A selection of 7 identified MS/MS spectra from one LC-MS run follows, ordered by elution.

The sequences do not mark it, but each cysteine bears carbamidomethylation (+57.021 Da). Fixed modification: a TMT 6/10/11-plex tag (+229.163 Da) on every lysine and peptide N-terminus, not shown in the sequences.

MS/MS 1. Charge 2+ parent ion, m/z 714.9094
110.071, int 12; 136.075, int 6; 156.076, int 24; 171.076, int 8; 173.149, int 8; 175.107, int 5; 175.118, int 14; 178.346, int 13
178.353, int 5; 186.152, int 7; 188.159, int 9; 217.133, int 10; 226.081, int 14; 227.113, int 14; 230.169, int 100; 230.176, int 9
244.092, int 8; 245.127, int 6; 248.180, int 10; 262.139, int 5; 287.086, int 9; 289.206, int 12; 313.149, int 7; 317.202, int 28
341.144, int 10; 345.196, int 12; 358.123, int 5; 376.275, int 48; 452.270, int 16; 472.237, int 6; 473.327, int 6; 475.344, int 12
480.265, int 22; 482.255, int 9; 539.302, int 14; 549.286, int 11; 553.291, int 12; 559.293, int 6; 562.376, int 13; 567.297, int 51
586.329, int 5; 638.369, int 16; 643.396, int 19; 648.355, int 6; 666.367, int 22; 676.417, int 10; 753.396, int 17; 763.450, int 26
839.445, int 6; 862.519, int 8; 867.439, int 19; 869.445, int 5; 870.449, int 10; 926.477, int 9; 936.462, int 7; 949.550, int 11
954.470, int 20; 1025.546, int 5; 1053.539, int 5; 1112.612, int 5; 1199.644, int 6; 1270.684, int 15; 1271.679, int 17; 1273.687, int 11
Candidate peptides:
  SYSVSNSVK (prob. 0.99)
Peak labels:
110.071, int 12 <unassigned>; 136.075, int 6 <imm Y>; 156.076, int 24 <unassigned>; 171.076, int 8 <unassigned>; 173.149, int 8 <unassigned>; 175.107, int 5 <unassigned>; 175.118, int 14 <unassigned>; 178.346, int 13 <unassigned>
178.353, int 5 <unassigned>; 186.152, int 7 <unassigned>; 188.159, int 9 <unassigned>; 217.133, int 10 <unassigned>; 226.081, int 14 <unassigned>; 227.113, int 14 <unassigned>; 230.169, int 100 <cleaved tag>; 230.176, int 9 <unassigned>
244.092, int 8 <unassigned>; 245.127, int 6 <unassigned>; 248.180, int 10 <unassigned>; 262.139, int 5 <unassigned>; 287.086, int 9 <unassigned>; 289.206, int 12 <a1>; 313.149, int 7 <unassigned>; 317.202, int 28 <b1>
341.144, int 10 <unassigned>; 345.196, int 12 <unassigned>; 358.123, int 5 <unassigned>; 376.275, int 48 <y1>; 452.270, int 16 <a2>; 472.237, int 6 <unassigned>; 473.327, int 6 <unassigned>; 475.344, int 12 <y2>
480.265, int 22 <b2>; 482.255, int 9 <unassigned>; 539.302, int 14 <a3>; 549.286, int 11 <b3-H2O>; 553.291, int 12 <unassigned>; 559.293, int 6 <unassigned>; 562.376, int 13 <y3>; 567.297, int 51 <b3>
586.329, int 5 <unassigned>; 638.369, int 16 <a4>; 643.396, int 19 <unassigned>; 648.355, int 6 <b4-H2O>; 666.367, int 22 <b4>; 676.417, int 10 <y4>; 753.396, int 17 <b5>; 763.450, int 26 <y5>
839.445, int 6 <a6>; 862.519, int 8 <y6>; 867.439, int 19 <b6>; 869.445, int 5 <unassigned>; 870.449, int 10 <unassigned>; 926.477, int 9 <a7>; 936.462, int 7 <b7-H2O>; 949.550, int 11 <y7>
954.470, int 20 <b7>; 1025.546, int 5 <a8>; 1053.539, int 5 <b8>; 1112.612, int 5 <y8>; 1199.644, int 6 <unassigned>; 1270.684, int 15 <unassigned>; 1271.679, int 17 <unassigned>; 1273.687, int 11 <unassigned>

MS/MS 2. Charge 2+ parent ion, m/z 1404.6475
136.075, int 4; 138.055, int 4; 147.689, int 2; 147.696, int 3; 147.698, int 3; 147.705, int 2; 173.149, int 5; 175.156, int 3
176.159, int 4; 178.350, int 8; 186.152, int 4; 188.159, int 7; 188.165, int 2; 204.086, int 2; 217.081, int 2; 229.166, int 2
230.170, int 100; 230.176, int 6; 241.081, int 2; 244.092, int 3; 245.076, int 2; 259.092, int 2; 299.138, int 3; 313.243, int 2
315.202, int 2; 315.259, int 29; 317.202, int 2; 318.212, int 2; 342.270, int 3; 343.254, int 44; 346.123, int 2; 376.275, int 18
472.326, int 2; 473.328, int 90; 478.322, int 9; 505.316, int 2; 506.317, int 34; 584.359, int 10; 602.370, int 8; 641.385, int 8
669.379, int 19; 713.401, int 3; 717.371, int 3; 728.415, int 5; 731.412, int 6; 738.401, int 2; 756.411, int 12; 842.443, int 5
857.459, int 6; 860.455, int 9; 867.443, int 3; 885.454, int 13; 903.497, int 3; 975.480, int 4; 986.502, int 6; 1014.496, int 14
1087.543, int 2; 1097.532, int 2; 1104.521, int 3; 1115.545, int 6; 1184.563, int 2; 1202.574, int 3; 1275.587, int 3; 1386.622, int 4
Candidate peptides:
  IYYSEETSSDQGNEDEEEPK isolated at M+1 (prob. 0.98)
Peak labels:
136.075, int 4 <imm Y>; 138.055, int 4 <unassigned>; 147.689, int 2 <unassigned>; 147.696, int 3 <unassigned>; 147.698, int 3 <unassigned>; 147.705, int 2 <unassigned>; 173.149, int 5 <unassigned>; 175.156, int 3 <unassigned>
176.159, int 4 <unassigned>; 178.350, int 8 <unassigned>; 186.152, int 4 <unassigned>; 188.159, int 7 <unassigned>; 188.165, int 2 <unassigned>; 204.086, int 2 <unassigned>; 217.081, int 2 <SE internal>; 229.166, int 2 <unassigned>
230.170, int 100 <cleaved tag>; 230.176, int 6 <unassigned>; 241.081, int 2 <EE-H2O internal>; 244.092, int 3 <DQ internal>; 245.076, int 2 <ED internal>; 259.092, int 2 <EE internal>; 299.138, int 3 <unassigned>; 313.243, int 2 <unassigned>
315.202, int 2 <unassigned>; 315.259, int 29 <a1>; 317.202, int 2 <unassigned>; 318.212, int 2 <unassigned>; 342.270, int 3 <unassigned>; 343.254, int 44 <b1>; 346.123, int 2 <SEE internal>; 376.275, int 18 <y1>
472.326, int 2 <unassigned>; 473.328, int 90 <y2>; 478.322, int 9 <a2>; 505.316, int 2 <unassigned>; 506.317, int 34 <b2>; 584.359, int 10 <y3-H2O>; 602.370, int 8 <y3>; 641.385, int 8 <a3>
669.379, int 19 <b3>; 713.401, int 3 <y4-H2O>; 717.371, int 3 <unassigned>; 728.415, int 5 <a4>; 731.412, int 6 <y4>; 738.401, int 2 <b4-H2O>; 756.411, int 12 <b4>; 842.443, int 5 <y5-H2O>
857.459, int 6 <a5>; 860.455, int 9 <y5>; 867.443, int 3 <b5-H2O>; 885.454, int 13 <b5>; 903.497, int 3 <unassigned>; 975.480, int 4 <y6>; 986.502, int 6 <a6>; 1014.496, int 14 <b6>
1087.543, int 2 <a7>; 1097.532, int 2 <b7-H2O>; 1104.521, int 3 <y7>; 1115.545, int 6 <b7>; 1184.563, int 2 <b8-H2O>; 1202.574, int 3 <b8>; 1275.587, int 3 <y9>; 1386.622, int 4 <b10-H2O>

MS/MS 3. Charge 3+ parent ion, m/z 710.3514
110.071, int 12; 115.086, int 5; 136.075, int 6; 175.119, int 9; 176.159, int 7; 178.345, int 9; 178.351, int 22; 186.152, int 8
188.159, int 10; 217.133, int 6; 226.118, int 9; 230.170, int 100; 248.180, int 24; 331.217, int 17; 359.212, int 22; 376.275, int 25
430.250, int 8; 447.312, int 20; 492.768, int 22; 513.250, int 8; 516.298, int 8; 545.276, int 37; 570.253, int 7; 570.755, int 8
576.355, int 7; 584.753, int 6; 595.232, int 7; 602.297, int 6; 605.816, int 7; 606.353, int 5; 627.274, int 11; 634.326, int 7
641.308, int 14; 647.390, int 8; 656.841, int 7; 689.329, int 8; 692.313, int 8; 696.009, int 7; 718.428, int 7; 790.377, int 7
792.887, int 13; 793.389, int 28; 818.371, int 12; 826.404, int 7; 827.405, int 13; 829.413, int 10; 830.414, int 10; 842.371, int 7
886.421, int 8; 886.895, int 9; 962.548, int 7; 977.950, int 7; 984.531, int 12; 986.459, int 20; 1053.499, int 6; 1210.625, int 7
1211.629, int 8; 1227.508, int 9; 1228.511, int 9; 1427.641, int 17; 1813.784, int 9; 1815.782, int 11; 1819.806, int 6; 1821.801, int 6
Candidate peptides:
  EADGSETPEPFAAEAK with a sodium ion in place of a proton (+21.982 Da) (unlocalised) (prob. 0.90)
Peak labels:
110.071, int 12 <unassigned>; 115.086, int 5 <unassigned>; 136.075, int 6 <unassigned>; 175.119, int 9 <unassigned>; 176.159, int 7 <unassigned>; 178.345, int 9 <unassigned>; 178.351, int 22 <unassigned>; 186.152, int 8 <unassigned>
188.159, int 10 <unassigned>; 217.133, int 6 <unassigned>; 226.118, int 9 <unassigned>; 230.170, int 100 <cleaved tag>; 248.180, int 24 <unassigned>; 331.217, int 17 <a1>; 359.212, int 22 <b1>; 376.275, int 25 <y1>
430.250, int 8 <b2>; 447.312, int 20 <y2>; 492.768, int 22 <unassigned>; 513.250, int 8 <unassigned>; 516.298, int 8 <unassigned>; 545.276, int 37 <b3>; 570.253, int 7 <unassigned>; 570.755, int 8 <unassigned>
576.355, int 7 <y3>; 584.753, int 6 <unassigned>; 595.232, int 7 <unassigned>; 602.297, int 6 <b4>; 605.816, int 7 <y9(2+)>; 606.353, int 5 <unassigned>; 627.274, int 11 <unassigned>; 634.326, int 7 <unassigned>
641.308, int 14 <unassigned>; 647.390, int 8 <y4>; 656.841, int 7 <unassigned>; 689.329, int 8 <b5>; 692.313, int 8 <unassigned>; 696.009, int 7 <unassigned>; 718.428, int 7 <y5>; 790.377, int 7 <a6>
792.887, int 13 <y13(2+)>; 793.389, int 28 <unassigned>; 818.371, int 12 <b6>; 826.404, int 7 <unassigned>; 827.405, int 13 <unassigned>; 829.413, int 10 <unassigned>; 830.414, int 10 <unassigned>; 842.371, int 7 <unassigned>
886.421, int 8 <unassigned>; 886.895, int 9 <unassigned>; 962.548, int 7 <y7>; 977.950, int 7 <unassigned>; 984.531, int 12 <unassigned>; 986.459, int 20 <unassigned>; 1053.499, int 6 <unassigned>; 1210.625, int 7 <y9>
1211.629, int 8 <y9+i>; 1227.508, int 9 <unassigned>; 1228.511, int 9 <unassigned>; 1427.641, int 17 <unassigned>; 1813.784, int 9 <unassigned>; 1815.782, int 11 <unassigned>; 1819.806, int 6 <unassigned>; 1821.801, int 6 <unassigned>

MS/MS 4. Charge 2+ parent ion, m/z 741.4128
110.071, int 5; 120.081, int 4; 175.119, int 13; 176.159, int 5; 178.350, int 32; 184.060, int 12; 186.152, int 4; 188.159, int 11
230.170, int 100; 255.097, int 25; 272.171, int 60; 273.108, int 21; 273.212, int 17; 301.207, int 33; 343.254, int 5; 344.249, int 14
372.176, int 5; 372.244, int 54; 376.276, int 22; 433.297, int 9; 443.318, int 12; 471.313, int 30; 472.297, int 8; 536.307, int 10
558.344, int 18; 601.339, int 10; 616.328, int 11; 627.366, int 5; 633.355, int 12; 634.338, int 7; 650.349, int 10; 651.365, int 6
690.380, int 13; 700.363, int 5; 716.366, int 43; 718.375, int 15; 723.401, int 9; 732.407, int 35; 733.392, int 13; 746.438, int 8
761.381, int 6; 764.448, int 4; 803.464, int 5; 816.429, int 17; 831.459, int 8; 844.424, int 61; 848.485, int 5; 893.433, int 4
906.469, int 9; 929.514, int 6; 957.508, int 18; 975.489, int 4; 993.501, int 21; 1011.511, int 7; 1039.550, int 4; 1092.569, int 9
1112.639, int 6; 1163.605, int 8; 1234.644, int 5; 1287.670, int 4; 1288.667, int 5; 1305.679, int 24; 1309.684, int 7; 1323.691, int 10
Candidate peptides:
  AAVSCLW[Dioxidation]GK (prob. 0.90)
Peak labels:
110.071, int 5 <unassigned>; 120.081, int 4 <unassigned>; 175.119, int 13 <unassigned>; 176.159, int 5 <unassigned>; 178.350, int 32 <unassigned>; 184.060, int 12 <unassigned>; 186.152, int 4 <unassigned>; 188.159, int 11 <unassigned>
230.170, int 100 <cleaved tag>; 255.097, int 25 <unassigned>; 272.171, int 60 <unassigned>; 273.108, int 21 <unassigned>; 273.212, int 17 <a1>; 301.207, int 33 <b1>; 343.254, int 5 <unassigned>; 344.249, int 14 <a2>
372.176, int 5 <unassigned>; 372.244, int 54 <b2>; 376.276, int 22 <y1>; 433.297, int 9 <y2>; 443.318, int 12 <a3>; 471.313, int 30 <b3>; 472.297, int 8 <unassigned>; 536.307, int 10 <unassigned>
558.344, int 18 <b4>; 601.339, int 10 <unassigned>; 616.328, int 11 <unassigned>; 627.366, int 5 <unassigned>; 633.355, int 12 <y3-H2O>; 634.338, int 7 <y3-NH3>; 650.349, int 10 <unassigned>; 651.365, int 6 <y3>
690.380, int 13 <a5>; 700.363, int 5 <b5-H2O>; 716.366, int 43 <unassigned>; 718.375, int 15 <b5>; 723.401, int 9 <unassigned>; 732.407, int 35 <precursor-H2O(2+)>; 733.392, int 13 <unassigned>; 746.438, int 8 <y4-H2O>
761.381, int 6 <unassigned>; 764.448, int 4 <y4>; 803.464, int 5 <a6>; 816.429, int 17 <unassigned>; 831.459, int 8 <b6>; 844.424, int 61 <unassigned>; 848.485, int 5 <unassigned>; 893.433, int 4 <unassigned>
906.469, int 9 <unassigned>; 929.514, int 6 <unassigned>; 957.508, int 18 <unassigned>; 975.489, int 4 <unassigned>; 993.501, int 21 <y6-H2O>; 1011.511, int 7 <y6>; 1039.550, int 4 <unassigned>; 1092.569, int 9 <y7-H2O>
1112.639, int 6 <unassigned>; 1163.605, int 8 <y8-H2O>; 1234.644, int 5 <unassigned>; 1287.670, int 4 <unassigned>; 1288.667, int 5 <unassigned>; 1305.679, int 24 <unassigned>; 1309.684, int 7 <unassigned>; 1323.691, int 10 <unassigned>

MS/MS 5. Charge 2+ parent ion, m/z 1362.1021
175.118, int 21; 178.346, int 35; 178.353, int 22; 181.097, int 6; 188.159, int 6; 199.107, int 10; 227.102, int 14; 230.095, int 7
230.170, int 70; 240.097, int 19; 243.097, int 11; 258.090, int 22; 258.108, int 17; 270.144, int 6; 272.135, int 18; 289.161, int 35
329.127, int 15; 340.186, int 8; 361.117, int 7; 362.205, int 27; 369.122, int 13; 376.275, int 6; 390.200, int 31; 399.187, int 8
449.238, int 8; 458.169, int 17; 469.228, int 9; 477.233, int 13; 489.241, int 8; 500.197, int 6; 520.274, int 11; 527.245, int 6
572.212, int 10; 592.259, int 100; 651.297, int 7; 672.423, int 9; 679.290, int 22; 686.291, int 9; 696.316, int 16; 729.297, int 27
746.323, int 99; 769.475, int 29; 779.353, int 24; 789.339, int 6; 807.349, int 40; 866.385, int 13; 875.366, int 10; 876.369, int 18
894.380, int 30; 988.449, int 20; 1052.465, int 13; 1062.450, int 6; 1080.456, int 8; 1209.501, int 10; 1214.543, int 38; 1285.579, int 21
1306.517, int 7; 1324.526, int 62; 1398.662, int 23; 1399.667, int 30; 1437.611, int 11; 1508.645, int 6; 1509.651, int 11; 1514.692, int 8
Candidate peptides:
  CSDSQSWEDIAPEIEPCAENR isolated at M+1 (prob. 0.99)
Peak labels:
175.118, int 21 <y1>; 178.346, int 35 <unassigned>; 178.353, int 22 <unassigned>; 181.097, int 6 <unassigned>; 188.159, int 6 <unassigned>; 199.107, int 10 <PE-CO internal>; 227.102, int 14 <PE internal>; 230.095, int 7 <PC-CO internal>
230.170, int 70 <cleaved tag>; 240.097, int 19 <unassigned>; 243.097, int 11 <unassigned>; 258.090, int 22 <PC internal>; 258.108, int 17 <unassigned>; 270.144, int 6 <unassigned>; 272.135, int 18 <y2-NH3>; 289.161, int 35 <y2>
329.127, int 15 <PCA internal>; 340.186, int 8 <PEI internal>; 361.117, int 7 <CAE internal>; 362.205, int 27 <a1>; 369.122, int 13 <unassigned>; 376.275, int 6 <unassigned>; 390.200, int 31 <b1>; 399.187, int 8 <unassigned>
449.238, int 8 <a2>; 458.169, int 17 <EPCA internal>; 469.228, int 9 <PEIE internal>; 477.233, int 13 <b2>; 489.241, int 8 <y4>; 500.197, int 6 <unassigned>; 520.274, int 11 <unassigned>; 527.245, int 6 <unassigned>
572.212, int 10 <PCAEN internal>; 592.259, int 100 <b3>; 651.297, int 7 <a4>; 672.423, int 9 <unassigned>; 679.290, int 22 <b4>; 686.291, int 9 <unassigned>; 696.316, int 16 <unassigned>; 729.297, int 27 <y6-NH3>
746.323, int 99 <y6>; 769.475, int 29 <unassigned>; 779.353, int 24 <a5>; 789.339, int 6 <b5-H2O>; 807.349, int 40 <b5>; 866.385, int 13 <a6>; 875.366, int 10 <y7>; 876.369, int 18 <b6-H2O>
894.380, int 30 <b6>; 988.449, int 20 <y8>; 1052.465, int 13 <a7>; 1062.450, int 6 <b7-H2O>; 1080.456, int 8 <b7>; 1209.501, int 10 <b8>; 1214.543, int 38 <y10>; 1285.579, int 21 <y11>
1306.517, int 7 <b9-H2O>; 1324.526, int 62 <b9>; 1398.662, int 23 <y12>; 1399.667, int 30 <y12+i>; 1437.611, int 11 <b10>; 1508.645, int 6 <b11>; 1509.651, int 11 <b11+i>; 1514.692, int 8 <unassigned>

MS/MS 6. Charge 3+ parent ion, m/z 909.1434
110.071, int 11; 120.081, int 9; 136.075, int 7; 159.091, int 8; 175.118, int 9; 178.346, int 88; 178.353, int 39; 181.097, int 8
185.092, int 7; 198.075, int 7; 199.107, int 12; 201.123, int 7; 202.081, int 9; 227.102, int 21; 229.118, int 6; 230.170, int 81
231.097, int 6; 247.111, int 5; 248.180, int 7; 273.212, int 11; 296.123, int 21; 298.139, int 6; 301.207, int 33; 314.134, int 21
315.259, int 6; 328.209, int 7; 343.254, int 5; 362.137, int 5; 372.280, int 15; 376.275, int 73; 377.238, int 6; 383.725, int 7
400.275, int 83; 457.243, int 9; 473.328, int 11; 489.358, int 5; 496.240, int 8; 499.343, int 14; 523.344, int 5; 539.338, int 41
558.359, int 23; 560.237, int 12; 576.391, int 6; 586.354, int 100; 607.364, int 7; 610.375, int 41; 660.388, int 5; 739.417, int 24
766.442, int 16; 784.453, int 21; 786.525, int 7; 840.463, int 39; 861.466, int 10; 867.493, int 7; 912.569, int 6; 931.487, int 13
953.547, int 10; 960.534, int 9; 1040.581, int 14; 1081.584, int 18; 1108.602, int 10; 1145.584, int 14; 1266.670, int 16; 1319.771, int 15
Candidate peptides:
  AVWPTM[Oxidation]VDINSPESLTEAYK (prob. 0.99)
Peak labels:
110.071, int 11 <unassigned>; 120.081, int 9 <unassigned>; 136.075, int 7 <imm Y>; 159.091, int 8 <imm W>; 175.118, int 9 <unassigned>; 178.346, int 88 <unassigned>; 178.353, int 39 <unassigned>; 181.097, int 8 <PT-H2O internal>
185.092, int 7 <SP internal>; 198.075, int 7 <unassigned>; 199.107, int 12 <PT internal>; 201.123, int 7 <SL internal>; 202.081, int 9 <NS internal>; 227.102, int 21 <PE internal>; 229.118, int 6 <DI internal>; 230.170, int 81 <cleaved tag>
231.097, int 6 <TE internal>; 247.111, int 5 <M[Oxidation]V internal>; 248.180, int 7 <unassigned>; 273.212, int 11 <a1>; 296.123, int 21 <SPE-H2O internal>; 298.139, int 6 <unassigned>; 301.207, int 33 <b1>; 314.134, int 21 <SPE internal>
315.259, int 6 <unassigned>; 328.209, int 7 <unassigned>; 343.254, int 5 <unassigned>; 362.137, int 5 <M[Oxidation]VD internal>; 372.280, int 15 <a2>; 376.275, int 73 <y1>; 377.238, int 6 <unassigned>; 383.725, int 7 <unassigned>
400.275, int 83 <b2>; 457.243, int 9 <unassigned>; 473.328, int 11 <unassigned>; 489.358, int 5 <unassigned>; 496.240, int 8 <unassigned>; 499.343, int 14 <unassigned>; 523.344, int 5 <unassigned>; 539.338, int 41 <y2>
558.359, int 23 <a3>; 560.237, int 12 <PTM[Oxidation]VD internal>; 576.391, int 6 <unassigned>; 586.354, int 100 <b3>; 607.364, int 7 <unassigned>; 610.375, int 41 <y3>; 660.388, int 5 <unassigned>; 739.417, int 24 <y4>
766.442, int 16 <b5-H2O>; 784.453, int 21 <b5>; 786.525, int 7 <unassigned>; 840.463, int 39 <y5>; 861.466, int 10 <unassigned>; 867.493, int 7 <b6-CH4SO>; 912.569, int 6 <unassigned>; 931.487, int 13 <b6>
953.547, int 10 <y6>; 960.534, int 9 <unassigned>; 1040.581, int 14 <y7>; 1081.584, int 18 <b8-CH4SO>; 1108.602, int 10 <unassigned>; 1145.584, int 14 <b8>; 1266.670, int 16 <y9>; 1319.771, int 15 <unassigned>

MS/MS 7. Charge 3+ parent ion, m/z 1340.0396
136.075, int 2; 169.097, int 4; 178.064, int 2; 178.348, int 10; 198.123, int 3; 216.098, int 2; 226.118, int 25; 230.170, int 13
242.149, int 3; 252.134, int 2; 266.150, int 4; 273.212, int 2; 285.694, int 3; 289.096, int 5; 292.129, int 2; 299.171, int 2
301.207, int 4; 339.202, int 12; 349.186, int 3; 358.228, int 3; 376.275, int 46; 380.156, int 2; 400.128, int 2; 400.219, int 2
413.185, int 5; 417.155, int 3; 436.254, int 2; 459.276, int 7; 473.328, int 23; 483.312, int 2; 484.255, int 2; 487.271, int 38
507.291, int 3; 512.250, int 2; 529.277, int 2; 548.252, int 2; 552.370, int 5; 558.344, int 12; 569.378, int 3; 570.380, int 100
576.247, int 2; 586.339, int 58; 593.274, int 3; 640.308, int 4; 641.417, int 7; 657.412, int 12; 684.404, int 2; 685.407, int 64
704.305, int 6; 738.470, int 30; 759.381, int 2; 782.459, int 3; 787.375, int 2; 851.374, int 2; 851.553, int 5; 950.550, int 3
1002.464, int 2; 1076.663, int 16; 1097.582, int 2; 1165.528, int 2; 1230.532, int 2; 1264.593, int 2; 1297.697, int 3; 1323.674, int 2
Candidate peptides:
  AGEVVPPAM[Oxidation]YQFSQYVCQQTGLQIPQLPAPPK isolated at M+1 (prob. 0.85)
Peak labels:
136.075, int 2 <imm Y>; 169.097, int 4 <PA internal>; 178.064, int 2 <unassigned>; 178.348, int 10 <unassigned>; 198.123, int 3 <PQ-CO internal>; 216.098, int 2 <SQ internal>; 226.118, int 25 <PQ internal>; 230.170, int 13 <cleaved tag>
242.149, int 3 <LQ internal>; 252.134, int 2 <unassigned>; 266.150, int 4 <PPA internal>; 273.212, int 2 <a1>; 285.694, int 3 <y3(2+)>; 289.096, int 5 <CQ internal>; 292.129, int 2 <YQ internal>; 299.171, int 2 <GLQ internal>
301.207, int 4 <b1>; 339.202, int 12 <QIP internal>; 349.186, int 3 <unassigned>; 358.228, int 3 <b2>; 376.275, int 46 <y1>; 380.156, int 2 <unassigned>; 400.128, int 2 <unassigned>; 400.219, int 2 <QTGL internal>
413.185, int 5 <PPAM[Oxidation] internal>; 417.155, int 3 <CQQ internal>; 436.254, int 2 <PQLP internal>; 459.276, int 7 <a3>; 473.328, int 23 <y2>; 483.312, int 2 <unassigned>; 484.255, int 2 <unassigned>; 487.271, int 38 <b3>
507.291, int 3 <PQLPA internal>; 512.250, int 2 <unassigned>; 529.277, int 2 <unassigned>; 548.252, int 2 <unassigned>; 552.370, int 5 <y3-H2O>; 558.344, int 12 <a4>; 569.378, int 3 <unassigned>; 570.380, int 100 <y3>
576.247, int 2 <PPAM[Oxidation]Y internal>; 586.339, int 58 <b4>; 593.274, int 3 <unassigned>; 640.308, int 4 <unassigned>; 641.417, int 7 <y4>; 657.412, int 12 <a5>; 684.404, int 2 <unassigned>; 685.407, int 64 <b5>
704.305, int 6 <PPAM[Oxidation]YQ internal>; 738.470, int 30 <y5>; 759.381, int 2 <unassigned>; 782.459, int 3 <b6>; 787.375, int 2 <unassigned>; 851.374, int 2 <unassigned>; 851.553, int 5 <y6>; 950.550, int 3 <b8>
1002.464, int 2 <unassigned>; 1076.663, int 16 <y8>; 1097.582, int 2 <b9>; 1165.528, int 2 <unassigned>; 1230.532, int 2 <unassigned>; 1264.593, int 2 <unassigned>; 1297.697, int 3 <unassigned>; 1323.674, int 2 <unassigned>

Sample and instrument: The study covers Homo sapiens and Mus musculus. The study profiles proteome, phosphoproteome and enriched kinome of estrogen receptor-positive breast cancer patient-derived xenograft tumors, including ESR1 fusion-driven models, to find kinase reprogramming that could be targeted. Tumors were compared in multiplexed TMT experiments with deep fractionation and by targeted kinobead assays. Recorded for this sample: material: patient-derived xenograft tumor; clinical group: ER-positive breast cancer; fraction: 05. For digestion, trypsin was used. Measured on LTQ Orbitrap (HCD).